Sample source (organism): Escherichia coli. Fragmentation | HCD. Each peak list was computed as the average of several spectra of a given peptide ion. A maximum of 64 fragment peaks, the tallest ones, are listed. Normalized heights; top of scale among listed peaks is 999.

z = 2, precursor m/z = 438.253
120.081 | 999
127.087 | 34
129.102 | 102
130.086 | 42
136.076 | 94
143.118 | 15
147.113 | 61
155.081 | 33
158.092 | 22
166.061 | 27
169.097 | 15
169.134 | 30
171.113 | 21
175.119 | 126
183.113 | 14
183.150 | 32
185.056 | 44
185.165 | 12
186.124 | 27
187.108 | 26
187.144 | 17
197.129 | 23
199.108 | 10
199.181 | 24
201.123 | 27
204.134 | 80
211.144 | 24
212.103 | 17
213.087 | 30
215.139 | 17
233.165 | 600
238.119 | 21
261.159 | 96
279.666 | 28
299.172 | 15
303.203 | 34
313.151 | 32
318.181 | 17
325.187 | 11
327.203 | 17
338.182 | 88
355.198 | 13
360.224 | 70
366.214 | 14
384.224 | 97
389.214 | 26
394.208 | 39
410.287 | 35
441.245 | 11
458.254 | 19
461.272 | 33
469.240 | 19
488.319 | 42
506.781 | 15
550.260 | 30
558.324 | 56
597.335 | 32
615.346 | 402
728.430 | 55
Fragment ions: 147.113: y1 +K; 204.134: y2 +G; 303.203: y3 +V; 360.224: y4 +G; 461.272: y5 +T; 558.324: y6 +P; 279.666: y6^2; 615.346: y7 +G; 728.430: y8 +L; 261.159: b2 +FL; 318.181: b3 +G; 129.102: y1-18; 130.086: y1-17; 186.124: y2-18; 187.108: y2-17; 597.335: y7-18; 299.172: y7-18^2; 233.165: a2; 127.087: internal GP-28; 143.118: internal LG-28; 155.081: internal GP; 171.113: internal LG; 199.108: internal PT; 313.151: internal GPTG; 355.198: internal PTGV; 120.081: immonium F
Proposed sequence: FLGPTGVGK (99%)
Monoisotopic mass: 874.4913 Da
Bond coverage: 8 of 8
Source protein: Chaperone protein ClpB (clpB, P63284)
Protein positions: 603-611
Residues whose order the peaks leave open: none